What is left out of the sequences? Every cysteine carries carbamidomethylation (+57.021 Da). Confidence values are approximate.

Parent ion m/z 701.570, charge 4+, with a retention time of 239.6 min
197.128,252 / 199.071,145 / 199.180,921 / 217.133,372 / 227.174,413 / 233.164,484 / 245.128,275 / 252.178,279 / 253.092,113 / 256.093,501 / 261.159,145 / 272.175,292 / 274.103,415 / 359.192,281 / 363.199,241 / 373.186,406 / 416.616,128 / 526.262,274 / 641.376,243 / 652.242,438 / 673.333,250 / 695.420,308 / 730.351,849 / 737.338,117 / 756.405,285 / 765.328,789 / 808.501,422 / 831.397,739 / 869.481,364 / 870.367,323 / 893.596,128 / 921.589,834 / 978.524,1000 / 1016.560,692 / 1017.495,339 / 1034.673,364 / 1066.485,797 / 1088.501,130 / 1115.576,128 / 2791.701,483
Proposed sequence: DHHDFLPYSTEPFQAWTGFYTSR as its M+1 isotope [very likely]
PTMs: none
Theoretical neutral mass: 2801.2510 Da
Matched intensity: 29%
Bonds covered: 9 of 22
Measured neutral mass: 2802.251 Da (M+1 peak)
Annotated peaks:
197.128,252 = unassigned / 199.071,145 = unassigned / 199.180,921 = unassigned / 217.133,372 = unassigned / 227.174,413 = unassigned / 233.164,484 = unassigned / 245.128,275 = y2-NH3 / 252.178,279 = unassigned / 253.092,113 = b2 / 256.093,501 = unassigned / 261.159,145 = unassigned / 272.175,292 = unassigned / 274.103,415 = unassigned / 359.192,281 = unassigned / 363.199,241 = y3 / 373.186,406 = PFQ internal / 416.616,128 = unassigned / 526.262,274 = y4 / 641.376,243 = unassigned / 652.242,438 = b5 / 673.333,250 = y5 / 695.420,308 = unassigned / 730.351,849 = y6 / 737.338,117 = a6 / 756.405,285 = unassigned / 765.328,789 = b6 / 808.501,422 = unassigned / 831.397,739 = y7 / 869.481,364 = unassigned / 870.367,323 = unassigned / 893.596,128 = unassigned / 921.589,834 = unassigned / 978.524,1000 = unassigned / 1016.560,692 = unassigned / 1017.495,339 = unassigned / 1034.673,364 = unassigned / 1066.485,797 = unassigned / 1088.501,130 = y9 / 1115.576,128 = unassigned / 2791.701,483 = unassigned

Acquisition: The biological source of the sample is Homo sapiens. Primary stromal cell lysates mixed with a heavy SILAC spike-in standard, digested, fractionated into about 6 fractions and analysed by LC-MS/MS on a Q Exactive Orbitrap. Protease for the digest: trypsin. Precursors were fragmented using HCD.